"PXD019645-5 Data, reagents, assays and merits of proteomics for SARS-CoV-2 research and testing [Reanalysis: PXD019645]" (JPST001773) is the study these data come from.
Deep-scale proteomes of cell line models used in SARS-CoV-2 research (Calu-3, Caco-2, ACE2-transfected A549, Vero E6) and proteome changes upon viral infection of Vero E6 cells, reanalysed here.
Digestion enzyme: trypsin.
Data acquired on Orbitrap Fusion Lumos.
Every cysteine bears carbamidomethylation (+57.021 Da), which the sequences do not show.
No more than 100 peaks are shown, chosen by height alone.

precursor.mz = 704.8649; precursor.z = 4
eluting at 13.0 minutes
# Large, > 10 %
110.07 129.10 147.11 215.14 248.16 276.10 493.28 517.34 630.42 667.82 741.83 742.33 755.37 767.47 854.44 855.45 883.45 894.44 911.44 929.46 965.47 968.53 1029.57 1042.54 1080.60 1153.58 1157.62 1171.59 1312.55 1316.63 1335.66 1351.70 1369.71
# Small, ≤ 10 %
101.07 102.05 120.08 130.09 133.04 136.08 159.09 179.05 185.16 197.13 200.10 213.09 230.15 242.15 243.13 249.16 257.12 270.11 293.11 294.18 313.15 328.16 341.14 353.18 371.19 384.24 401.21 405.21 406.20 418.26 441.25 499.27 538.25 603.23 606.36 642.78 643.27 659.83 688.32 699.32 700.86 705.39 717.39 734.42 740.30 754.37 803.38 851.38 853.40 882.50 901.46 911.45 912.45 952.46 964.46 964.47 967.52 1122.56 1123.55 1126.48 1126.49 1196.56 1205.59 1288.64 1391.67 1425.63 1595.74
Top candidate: ELQLHGNHLEYIPDGAFDHLVGLTK, probability 0.99
Chemical formula: C128H194N34O38
Precursor mass error: +0.4 ppm
Bond coverage: 16 of 24
Marked peaks: 1369.71: y13 | 1171.59: b10 | 929.46: b8 | 1153.58: b10-H2O | 215.14: a2 | 1157.62: y11 | 1316.63: b11-H2O | 110.07: Imm-H | 1351.70: y13-H2O | 894.44: b16++ | 1029.57: y9 | 1335.66: b24++ | 129.10: y1-H2O | 147.11: y1 | 1042.54: b9 | 248.16: y2 | 767.47: y7 | 630.42: y6 | 667.82: b11++ | 517.34: y5 | 901.46: a8 | 418.26: y4 | 882.50: y8 | 353.18: b3-H2O | 101.07: Imm-Q | 371.19: b3 | 243.13: b2 | 293.11: internal EY | 130.09: y1-NH3 | 120.08: Imm-F | 136.08: Imm-Y | 270.11: internal PDG | 213.09: internal PD | 912.45: b8-H2O isotope | 911.45: b8-H2O | 102.05: a1 | 242.15: internal LQ | 341.14: internal PDGA | 230.15: y2-H2O | 406.20: internal LEY | 384.24: y7++